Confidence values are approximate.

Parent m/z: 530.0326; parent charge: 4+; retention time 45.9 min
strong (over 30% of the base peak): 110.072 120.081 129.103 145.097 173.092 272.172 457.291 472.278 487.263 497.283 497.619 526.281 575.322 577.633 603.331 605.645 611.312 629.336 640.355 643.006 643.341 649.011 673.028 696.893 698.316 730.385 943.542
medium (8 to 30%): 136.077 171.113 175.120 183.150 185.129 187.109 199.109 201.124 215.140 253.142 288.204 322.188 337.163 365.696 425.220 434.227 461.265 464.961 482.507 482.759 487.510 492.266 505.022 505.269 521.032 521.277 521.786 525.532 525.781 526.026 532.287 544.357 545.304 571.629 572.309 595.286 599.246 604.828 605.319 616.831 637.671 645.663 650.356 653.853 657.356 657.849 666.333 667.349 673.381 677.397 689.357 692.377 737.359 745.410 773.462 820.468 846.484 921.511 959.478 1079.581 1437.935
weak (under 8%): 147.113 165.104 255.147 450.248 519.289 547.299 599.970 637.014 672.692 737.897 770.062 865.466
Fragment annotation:
- 175.12: y1
- 272.17: y2
- 457.29: y4
- 572.31: y5
- 629.34: y6
- 730.39: y7
- 365.70: y7(2+)
- 434.23: y8(2+)
- 577.63: y15(3+)
- 611.31: y16(3+)
- 649.01: y17(3+)
- 672.69: y18(3+)
- 173.09: b2
- 525.78: b9(2+)
- 255.15: y2-17
- 425.22: y8-18(2+)
- 616.83: b11-18(2+)
- 145.10: a2
- 525.53: prec-18(4+)
- 492.27: int(THRP)
- 110.07: imm. H
- 526.28: b9(2+) isotope
Peptide call: TALTHRPWSLSHTGDGKPR (confidence 99%)
Molecular formula: C92H145N31O27
Calculated mass: 2116.0926 Da
Precursor error: +4.1 ppm
Intensity explained: 34%
From protein: Glycerophosphodiester phosphodiesterase 1 (GDE1, Q9NZC3)
Residues: 222-240
Organism: Homo sapiens
Neutral mass: 2116.101 Da

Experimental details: Sample source (organism): Homo sapiens. Precursor fragmentation: HCD.